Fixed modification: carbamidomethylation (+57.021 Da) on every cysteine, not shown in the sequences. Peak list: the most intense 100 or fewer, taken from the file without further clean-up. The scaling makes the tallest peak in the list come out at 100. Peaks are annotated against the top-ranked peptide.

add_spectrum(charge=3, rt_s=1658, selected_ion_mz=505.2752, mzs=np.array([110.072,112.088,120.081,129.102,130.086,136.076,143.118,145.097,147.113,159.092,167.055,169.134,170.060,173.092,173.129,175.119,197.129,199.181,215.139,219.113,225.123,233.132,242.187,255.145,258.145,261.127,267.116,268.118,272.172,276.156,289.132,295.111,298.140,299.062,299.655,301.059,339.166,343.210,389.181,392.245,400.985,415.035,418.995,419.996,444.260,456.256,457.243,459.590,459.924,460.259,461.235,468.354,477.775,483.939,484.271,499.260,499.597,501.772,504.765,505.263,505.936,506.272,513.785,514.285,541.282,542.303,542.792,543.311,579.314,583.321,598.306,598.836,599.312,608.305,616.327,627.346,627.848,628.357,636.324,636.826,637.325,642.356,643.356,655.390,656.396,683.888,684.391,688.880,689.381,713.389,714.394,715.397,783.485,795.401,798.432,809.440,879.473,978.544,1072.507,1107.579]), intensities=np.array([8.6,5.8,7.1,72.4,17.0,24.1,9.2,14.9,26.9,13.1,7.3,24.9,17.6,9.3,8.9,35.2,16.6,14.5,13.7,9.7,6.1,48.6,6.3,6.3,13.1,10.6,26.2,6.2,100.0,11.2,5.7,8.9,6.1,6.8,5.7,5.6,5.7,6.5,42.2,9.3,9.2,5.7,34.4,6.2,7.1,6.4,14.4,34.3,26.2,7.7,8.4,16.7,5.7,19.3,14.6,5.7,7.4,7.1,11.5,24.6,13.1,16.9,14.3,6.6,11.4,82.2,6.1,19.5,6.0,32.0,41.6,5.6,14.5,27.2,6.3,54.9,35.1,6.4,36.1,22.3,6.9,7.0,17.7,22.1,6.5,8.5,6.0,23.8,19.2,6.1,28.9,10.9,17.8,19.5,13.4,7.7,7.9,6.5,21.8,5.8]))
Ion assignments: y1 (147.113), y2 (276.156), y7 (798.432), y8++ (477.775), y10++ (598.836), y11++ (627.346), y12++ (683.888), b2 (261.127), y1-H2O (129.102), y1-NH3 (130.086), y2-H2O (258.145), b2-CH4SO (197.129), a2 (233.132), precursor-CH4SO+++ (483.939), precursor-NH3+++ (499.597), int(GIER) (456.256), R-NH3 immonium (112.088), precursor-CH4SO+++ isotope (484.271), y11++ isotope (627.848), y12++ isotope (684.391)
Rank 1: M(ox)LGIERPPTQVEK (confidence 99%)
Matched intensity: 24%
Cleavages seen: 7 of 12
From protein: Iron-sulfur cluster carrier protein (FRAAL6085, Q0RCW5)
Organism: Frankia alni
Residues whose order the peaks leave open: I4-E5, P7-V11
Likely co-fragmented peptide: LLKLPAAQR [z=2] - y1 (175.119), b4 (468.354), y5 (542.303), y6 (655.390), y7 (783.485)

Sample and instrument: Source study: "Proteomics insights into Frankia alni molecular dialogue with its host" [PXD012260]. The biological source of the sample is Frankia alni ACN14a. Sample details: strain: ACN14a. Proteins were proteolysed with trypsin. Note that the instrument was Q Exactive.